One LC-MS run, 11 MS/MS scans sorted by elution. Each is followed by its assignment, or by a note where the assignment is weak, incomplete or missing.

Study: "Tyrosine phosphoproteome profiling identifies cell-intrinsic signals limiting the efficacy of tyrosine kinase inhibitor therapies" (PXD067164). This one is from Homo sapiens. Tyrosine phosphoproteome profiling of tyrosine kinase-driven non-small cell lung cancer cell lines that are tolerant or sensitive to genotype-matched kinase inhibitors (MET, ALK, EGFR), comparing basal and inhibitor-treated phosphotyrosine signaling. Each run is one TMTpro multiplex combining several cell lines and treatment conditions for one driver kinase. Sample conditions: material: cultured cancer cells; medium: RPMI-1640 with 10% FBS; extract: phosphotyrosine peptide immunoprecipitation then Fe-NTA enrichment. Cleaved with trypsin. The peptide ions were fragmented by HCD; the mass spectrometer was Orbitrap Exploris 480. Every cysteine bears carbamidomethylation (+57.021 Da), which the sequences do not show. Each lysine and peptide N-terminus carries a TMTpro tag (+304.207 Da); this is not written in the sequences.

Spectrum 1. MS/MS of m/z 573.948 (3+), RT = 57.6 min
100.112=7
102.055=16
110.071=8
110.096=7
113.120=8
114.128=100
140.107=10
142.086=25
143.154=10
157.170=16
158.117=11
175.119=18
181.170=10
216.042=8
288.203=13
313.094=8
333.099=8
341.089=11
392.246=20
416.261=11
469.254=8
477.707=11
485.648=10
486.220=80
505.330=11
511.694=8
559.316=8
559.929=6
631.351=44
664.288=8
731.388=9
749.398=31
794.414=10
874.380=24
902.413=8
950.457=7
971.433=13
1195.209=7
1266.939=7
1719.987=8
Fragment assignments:
175.119 → y1+ +R
288.203 → y2+ +I
416.261 → y3+ +Q
631.351 → y5+ +SQ
874.380 → y6+ +Y[+79.9663]
971.433 → y7+ +P
486.220 → y7++
392.246 → b1+ +S
505.330 → b2+ +L
749.398 → b4+ +ED
477.707 → y7-NH3++
731.388 → b4-H2O+
313.094 → internal PY[+79.9663]-CO
341.089 → internal PY[+79.9663]
102.055 → Imm-E
216.042 → Imm-Y(ph)
Proposed sequence: SLEDPY[+79.9663]SQQIR (99%)
Chemical formula: C65[13C]7H116N17[15N]2O27P | Protein: Integrator complex subunit 7 (INTS7, Q9NVH2) | Position in protein: 930-940 | Order not fixed by the main ion series: E3-D4, S7-Q8

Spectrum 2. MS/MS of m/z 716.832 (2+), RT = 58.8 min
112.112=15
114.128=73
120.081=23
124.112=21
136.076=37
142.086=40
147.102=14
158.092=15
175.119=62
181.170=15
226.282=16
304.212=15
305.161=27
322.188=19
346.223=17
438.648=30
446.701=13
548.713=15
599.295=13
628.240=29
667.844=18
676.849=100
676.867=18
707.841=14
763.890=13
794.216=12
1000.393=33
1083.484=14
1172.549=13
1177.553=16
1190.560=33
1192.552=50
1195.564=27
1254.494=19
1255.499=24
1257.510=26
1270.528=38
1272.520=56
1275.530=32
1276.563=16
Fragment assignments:
175.119 → y1+ +R
322.188 → y2+ +F
599.295 → y5+ +GGY
1000.393 → y8+ +GTY[+79.9663]
158.092 → y1-NH3+
305.161 → y2-NH3+
667.844 → parent-H3PO4++
707.841 → parent-H2O++
120.081 → Imm-F
136.076 → Imm-Y
Proposed sequence: QGTY[+79.9663]GGYFR (95%)
Chemical formula: C56[13C]7H91N14[15N]2O20P | Order not fixed by the main ion series: G2-Y4, G5-Y7

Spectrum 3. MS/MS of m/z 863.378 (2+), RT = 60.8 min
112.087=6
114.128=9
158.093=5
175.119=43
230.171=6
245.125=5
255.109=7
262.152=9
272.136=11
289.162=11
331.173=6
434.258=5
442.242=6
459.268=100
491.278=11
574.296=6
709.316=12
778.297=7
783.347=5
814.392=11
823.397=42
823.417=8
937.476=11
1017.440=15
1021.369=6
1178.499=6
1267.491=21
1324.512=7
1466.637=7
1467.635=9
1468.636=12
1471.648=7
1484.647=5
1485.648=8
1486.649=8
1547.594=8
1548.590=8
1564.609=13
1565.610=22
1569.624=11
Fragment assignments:
175.119 → y1+ +R
289.162 → y2+ +N
459.268 → y4+ +GI
574.296 → y5+ +D
1017.440 → y8+ +Y[+79.9663]SI
434.258 → b1+ +E
709.316 → b3+ +CD
1267.491 → b7+
1324.512 → b8+ +G
158.093 → y1-NH3+
272.136 → y2-NH3+
442.242 → y4-NH3+
1021.369 → b5-H2O+
814.392 → parent-H3PO4++
112.087 → Imm-R-NH3
Proposed sequence: ECDY[+79.9663]SIDGINR (99%)
Chemical formula: C62[13C]7H110N17[15N]2O28PS | Protein: Talin-2 (TLN2, Q9Y4G6) | Position in protein: 1662-1672 | Order not fixed by the main ion series: C2-D3, Y4-I6

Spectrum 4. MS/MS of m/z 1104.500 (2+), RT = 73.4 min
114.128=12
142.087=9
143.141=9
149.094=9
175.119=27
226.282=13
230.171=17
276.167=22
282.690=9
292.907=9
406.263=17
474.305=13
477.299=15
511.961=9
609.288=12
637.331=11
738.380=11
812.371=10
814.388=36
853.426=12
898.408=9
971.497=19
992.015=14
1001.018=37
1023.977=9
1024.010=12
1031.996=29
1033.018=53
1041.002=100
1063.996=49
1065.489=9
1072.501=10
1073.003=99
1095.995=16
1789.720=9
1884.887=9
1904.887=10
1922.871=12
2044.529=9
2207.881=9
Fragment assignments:
175.119 → y1+ +R
276.167 → y2+ +T
474.305 → y4+ +VV
814.388 → y6+ +PY[+79.9663]
406.263 → b1+ +T
477.299 → b2+ +A
637.331 → b3+ +C
738.380 → b4+ +T
898.408 → y7-NH3+
1072.501 → parent-CH4SO++
1095.995 → parent-NH3++
Proposed sequence: TACTNFM[+15.9949]M[+15.9949]TPY[+79.9663]VVTR (98%)
Chemical formula: C85[13C]7H148N21[15N]2O31PS3 | Protein: Mitogen-activated protein kinase 9 (MAPK9, P45984) | Position in protein: 175-189 | Order not fixed by the main ion series: N5-T9, P10-Y11

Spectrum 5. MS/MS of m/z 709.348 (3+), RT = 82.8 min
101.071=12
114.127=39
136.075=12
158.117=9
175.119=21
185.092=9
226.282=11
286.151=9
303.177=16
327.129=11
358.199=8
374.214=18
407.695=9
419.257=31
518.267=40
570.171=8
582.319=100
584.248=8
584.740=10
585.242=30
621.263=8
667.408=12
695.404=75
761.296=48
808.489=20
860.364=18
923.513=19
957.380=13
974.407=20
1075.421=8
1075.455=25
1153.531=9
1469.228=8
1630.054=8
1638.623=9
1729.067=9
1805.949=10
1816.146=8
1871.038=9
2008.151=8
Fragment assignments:
175.119 → y1+ +R
303.177 → y2+ +Q
374.214 → y3+ +A
518.267 → y5+ +GS
761.296 → y6+ +Y[+79.9663]
860.364 → y7+ +V
974.407 → y8+ +N
1075.455 → y9+ +T
419.257 → b1+ +N
582.319 → b2+ +Y
695.404 → b3+ +I
808.489 → b4+ +L
923.513 → b5+ +D
286.151 → y2-NH3+
957.380 → y8-NH3+
667.408 → a3+
101.071 → Imm-Q
136.075 → Imm-Y
Proposed sequence: NYILDQTNVY[+79.9663]GSAQR (99%)
Chemical formula: C83[13C]7H142N23[15N]2O32P | Protein: Heterogeneous nuclear ribonucleoprotein U-like protein 1 (HNRNPUL1, Q9BUJ2) | Position in protein: 501-515 | Order not fixed by the main ion series: G11-S12

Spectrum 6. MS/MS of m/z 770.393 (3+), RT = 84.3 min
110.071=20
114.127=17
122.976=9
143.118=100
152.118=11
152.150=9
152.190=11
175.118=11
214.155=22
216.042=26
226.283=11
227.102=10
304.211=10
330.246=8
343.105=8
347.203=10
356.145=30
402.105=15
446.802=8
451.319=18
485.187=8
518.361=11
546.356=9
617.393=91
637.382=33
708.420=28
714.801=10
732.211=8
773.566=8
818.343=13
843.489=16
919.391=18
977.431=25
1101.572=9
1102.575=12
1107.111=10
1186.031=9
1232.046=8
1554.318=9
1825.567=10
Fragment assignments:
451.319 → y1+ +K
637.382 → y3+ +GE
708.420 → y4+ +A
546.356 → b3+ +LGA
617.393 → b4+ +A
843.489 → b6+ +PE
1101.572 → b8+ +EE
518.361 → a3+
356.145 → internal PEE
402.105 → internal SAY[+79.9663]
485.187 → internal PEEE
216.042 → Imm-Y(ph)
1102.575 → b8+ 13C
Proposed sequence: LGAAPEEESAY[+79.9663]VAGEK (85%); LGAAPEEES[+79.9663]AYVAGEK (5%)
These differ only in where the modification sits.
Chemical formula: C86[13C]14H160N19[15N]4O36P | Protein: NSFL1 cofactor p47 (NSFL1C, Q9UNZ2) | Position in protein: 157-172 | Order not fixed by the main ion series: L1-A3, P5-E6, S9-V12, G14-E15

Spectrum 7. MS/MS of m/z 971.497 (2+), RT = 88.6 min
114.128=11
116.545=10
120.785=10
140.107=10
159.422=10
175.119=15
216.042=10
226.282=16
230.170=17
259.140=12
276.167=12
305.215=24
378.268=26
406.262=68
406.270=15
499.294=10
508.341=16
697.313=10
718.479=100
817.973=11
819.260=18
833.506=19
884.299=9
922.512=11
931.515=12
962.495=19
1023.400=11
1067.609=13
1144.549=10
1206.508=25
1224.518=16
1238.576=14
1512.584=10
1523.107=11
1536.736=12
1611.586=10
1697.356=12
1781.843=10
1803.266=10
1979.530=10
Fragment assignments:
508.341 → y2+ +GK
718.479 → y4+ +PI
833.506 → y5+ +D
1067.609 → y7+ +AY
1536.736 → y10+ +PY[+79.9663]E
406.262 → b1+ +T
1224.518 → b7+
1206.508 → b7-H2O+
378.268 → a1+
922.512 → parent-H3PO4++
962.495 → parent-H2O++
819.260 → internal PY[+79.9663]EAYD
216.042 → Imm-Y(ph)
305.215 → intact tag
Proposed sequence: TPY[+79.9663]EAYDPIGK (95%)
Chemical formula: C74[13C]14H135N14[15N]4O28P | Protein: Kin of IRRE-like protein 1 (KIRREL1, Q96J84) | Position in protein: 719-729 | Order not fixed by the main ion series: P2-E4, A5-Y6, P8-I9, G10-K11

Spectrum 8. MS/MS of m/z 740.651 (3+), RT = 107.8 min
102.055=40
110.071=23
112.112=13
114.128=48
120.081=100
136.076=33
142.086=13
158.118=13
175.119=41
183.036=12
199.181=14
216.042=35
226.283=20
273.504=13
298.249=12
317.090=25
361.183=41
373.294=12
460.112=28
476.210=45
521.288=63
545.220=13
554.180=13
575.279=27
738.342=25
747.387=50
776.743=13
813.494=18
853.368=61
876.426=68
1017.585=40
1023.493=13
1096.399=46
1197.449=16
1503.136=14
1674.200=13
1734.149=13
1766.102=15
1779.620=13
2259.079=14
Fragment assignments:
175.119 → y1+ +R
361.183 → y3+ +AD
476.210 → y4+ +D
575.279 → y5+ +V
738.342 → y6+ +Y
853.368 → y7+ +D
1096.399 → y8+ +Y[+79.9663]
1197.449 → y9+ +T
521.288 → b2+ +TD
747.387 → b4+ +PE
876.426 → b5+ +E
1023.493 → b6+ +F
460.112 → internal TY[+79.9663]D
102.055 → Imm-E
120.081 → Imm-F
136.076 → Imm-Y
216.042 → Imm-Y(ph)
Proposed sequence: TDPEEFTY[+79.9663]DYVDADR (99%)
Chemical formula: C88[13C]7H136N19[15N]2O38P | Protein: Actin filament-associated protein 1-like 2 (AFAP1L2, Q8N4X5) | Position in protein: 450-464 | Order not fixed by the main ion series: T1-D2, P3-E4, A13-D14

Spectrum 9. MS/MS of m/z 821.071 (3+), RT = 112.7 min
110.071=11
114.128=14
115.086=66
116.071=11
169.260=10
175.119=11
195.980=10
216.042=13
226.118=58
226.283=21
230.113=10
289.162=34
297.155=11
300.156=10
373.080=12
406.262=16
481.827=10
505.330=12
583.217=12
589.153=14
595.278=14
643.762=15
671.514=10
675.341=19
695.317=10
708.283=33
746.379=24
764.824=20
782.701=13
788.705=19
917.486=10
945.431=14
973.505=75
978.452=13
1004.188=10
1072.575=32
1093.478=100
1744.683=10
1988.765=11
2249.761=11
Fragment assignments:
175.119 → y1+ +R
289.162 → y2+ +N
675.341 → y6+
746.379 → y7+ +A
973.505 → y10+ +GGL
1072.575 → y11+ +V
406.262 → b1+ +T
505.330 → b2+ +V
978.452 → b5+ +TY[+79.9663]E
1093.478 → b6+ +D
226.118 → internal PQ
230.113 → internal ASA
297.155 → internal PQA
300.156 → internal ALD
373.080 → internal Y[+79.9663]E
589.153 → internal TY[+79.9663]ED
216.042 → Imm-Y(ph)
Proposed sequence: TVTY[+79.9663]EDPQAVGGLASALDNR (99%)
Chemical formula: C96[13C]7H167N26[15N]2O39P | Protein: TOM1-like protein 2 (TOM1L2, Q6ZVM7) | Position in protein: 401-420 | Order not fixed by the main ion series: T3-E5, P7-A9, G11-L13, S15-D18

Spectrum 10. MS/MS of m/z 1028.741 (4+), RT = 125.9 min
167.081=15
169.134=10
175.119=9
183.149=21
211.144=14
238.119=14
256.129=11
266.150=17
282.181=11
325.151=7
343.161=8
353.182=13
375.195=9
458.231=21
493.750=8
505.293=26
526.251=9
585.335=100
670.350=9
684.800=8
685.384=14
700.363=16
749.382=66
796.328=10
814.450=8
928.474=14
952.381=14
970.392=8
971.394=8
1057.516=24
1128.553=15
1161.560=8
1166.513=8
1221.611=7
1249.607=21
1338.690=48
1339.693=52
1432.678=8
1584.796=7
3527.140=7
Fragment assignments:
175.119 → y1+ +R
585.335 → y5+
700.363 → y6+ +D
928.474 → y8+ +DI
1057.516 → y9+ +E
1128.553 → y10+ +A
1338.690 → y12+ +PL
505.293 → b2+ +AE
749.382 → b4+ +PM[+15.9949]
1249.607 → b10+
685.384 → b4-CH4SO+
1221.611 → a10+
183.149 → internal PL-CO
211.144 → internal PL
238.119 → internal PSA-H2O
256.129 → internal PSA
266.150 → internal APP
282.181 → internal APL
343.161 → internal PSAS
353.182 → internal SAPP
526.251 → internal PLAED
1339.693 → y12+ 13C
Proposed sequence: AEPM[+15.9949]PSASSAPPASSLY[+79.9663]SSPVNSSAPLAEDIDPELAR (55%); AEPM[+15.9949]PSASSAPPASSLYSS[+79.9663]PVNSSAPLAEDIDPELAR (15%); AEPM[+15.9949]PS[+79.9663]ASSAPPASSLYSSPVNSSAPLAEDIDPELAR (5%)
These differ only in where the modification sits.

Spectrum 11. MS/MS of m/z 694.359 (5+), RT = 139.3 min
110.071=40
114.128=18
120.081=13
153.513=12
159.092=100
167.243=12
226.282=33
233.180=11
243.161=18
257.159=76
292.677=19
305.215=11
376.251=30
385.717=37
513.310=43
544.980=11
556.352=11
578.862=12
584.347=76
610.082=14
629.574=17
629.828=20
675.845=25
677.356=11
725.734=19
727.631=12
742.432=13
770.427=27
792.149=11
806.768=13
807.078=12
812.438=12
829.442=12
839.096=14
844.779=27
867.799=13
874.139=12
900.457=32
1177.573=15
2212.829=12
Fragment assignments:
376.251 → b1+ +A
513.310 → b2+ +H
257.159 → b2++
584.347 → b3+ +A
292.677 → b3++
556.352 → a3+
110.071 → Imm-H
120.081 → Imm-F
305.215 → intact tag
Proposed sequence: AHAGEKPY[+79.9663]GCSECGKAFSSK (40%); AHAGEKPYGCSECGKAFSS[+79.9663]K (10%); AHAGEKPYGCSECGKAFS[+79.9663]SK (5%)
These differ only in where the modification sits.